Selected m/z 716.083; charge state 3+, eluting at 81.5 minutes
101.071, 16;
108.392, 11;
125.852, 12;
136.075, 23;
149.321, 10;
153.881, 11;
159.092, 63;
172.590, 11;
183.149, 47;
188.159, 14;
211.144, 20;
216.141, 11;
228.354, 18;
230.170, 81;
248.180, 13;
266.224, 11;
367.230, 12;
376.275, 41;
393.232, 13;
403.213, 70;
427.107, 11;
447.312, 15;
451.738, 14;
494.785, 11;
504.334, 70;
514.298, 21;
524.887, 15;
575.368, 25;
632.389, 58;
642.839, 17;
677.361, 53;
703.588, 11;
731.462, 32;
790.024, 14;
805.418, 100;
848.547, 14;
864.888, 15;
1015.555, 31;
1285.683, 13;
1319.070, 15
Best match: [+229.1629]-HFYQPIWTLVGAGAK[+229.1629] (0.99)
Molecular formula: C98[13C]8H158N22[15N]2O23 | Calculated mass: 2145.2141 Da | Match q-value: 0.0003 | Protein's organism: Oryctolagus cuniculus | Precursor neutral mass: 2145.227 Da | Order not shown by the fragments: W7-L9
Ions assigned:
101.071: imm Q
136.075: imm Y
159.092: imm W
183.149: int(PI-CO)
211.144: int(PI)
230.170: cleaved tag
367.230: b(1)
376.275: y(1)
403.213: b(4)++
447.312: y(2)
451.738: b(5)++
504.334: y(3)
514.298: b(2)
575.368: y(4)
632.389: y(5)
642.839: b(8)-H2O++
677.361: b(3)
731.462: y(6)
805.418: b(4)
1015.555: b(6)

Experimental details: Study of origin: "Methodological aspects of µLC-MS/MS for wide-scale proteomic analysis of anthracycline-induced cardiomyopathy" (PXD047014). The analysed material came from Oryctolagus cuniculus. The digestion used trypsin. MS/MS on Q Exactive, fragmentation by HCD.